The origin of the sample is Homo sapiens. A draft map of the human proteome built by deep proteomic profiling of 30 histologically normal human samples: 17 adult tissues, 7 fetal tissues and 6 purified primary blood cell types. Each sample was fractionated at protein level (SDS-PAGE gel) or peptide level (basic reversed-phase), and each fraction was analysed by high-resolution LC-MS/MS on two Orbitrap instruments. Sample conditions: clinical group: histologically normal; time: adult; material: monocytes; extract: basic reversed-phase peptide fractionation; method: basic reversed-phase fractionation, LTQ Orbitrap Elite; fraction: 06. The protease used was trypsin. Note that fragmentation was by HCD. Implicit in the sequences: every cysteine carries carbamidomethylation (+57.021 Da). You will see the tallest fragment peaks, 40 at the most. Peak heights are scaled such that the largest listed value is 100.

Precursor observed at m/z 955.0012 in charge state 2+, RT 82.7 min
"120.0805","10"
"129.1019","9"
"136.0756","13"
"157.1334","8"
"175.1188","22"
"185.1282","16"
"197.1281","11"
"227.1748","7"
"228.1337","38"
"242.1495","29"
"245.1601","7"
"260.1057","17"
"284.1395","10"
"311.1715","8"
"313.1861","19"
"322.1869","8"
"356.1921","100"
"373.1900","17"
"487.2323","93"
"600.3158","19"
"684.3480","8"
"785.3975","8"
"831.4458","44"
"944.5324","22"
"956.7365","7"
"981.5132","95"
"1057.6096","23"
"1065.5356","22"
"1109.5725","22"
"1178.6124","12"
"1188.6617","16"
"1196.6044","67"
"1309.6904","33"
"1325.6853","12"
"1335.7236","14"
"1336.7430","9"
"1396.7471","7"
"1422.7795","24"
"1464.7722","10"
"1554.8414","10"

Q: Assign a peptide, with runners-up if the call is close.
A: (carb)-ALQMLLSQPVTYQAFR
Match probability: 99%

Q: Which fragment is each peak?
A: immonium F 120.0805 | immonium Y 136.0756 | y1 175.1188 | int PV 197.1281 | int LL 227.1748 | b2 228.1337 | int LQ 242.1495 | int QM 260.1057 | y2 322.1869 | b3 356.1921 | int LQM 373.1900 | b4 487.2323 | b5 600.3158 | y5 684.3480 | y6 785.3975 | y8 981.5132 | y9 1109.5725 | y10 1196.6044 | y11 1309.6904 | y12 1422.7795

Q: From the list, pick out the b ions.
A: b2, b3, b4 and b5.

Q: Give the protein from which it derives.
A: Bcl-2-like protein 13 (BCL2L13, Q9BXK5), residues 122 to 137.

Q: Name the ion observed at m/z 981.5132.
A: Peak at m/z 981.5132, assigned y8: the last 8 residues (PVTYQAFR), charge 1+.

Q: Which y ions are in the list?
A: y1, y2, y5, y6, y8, y9, y10, y11 and y12.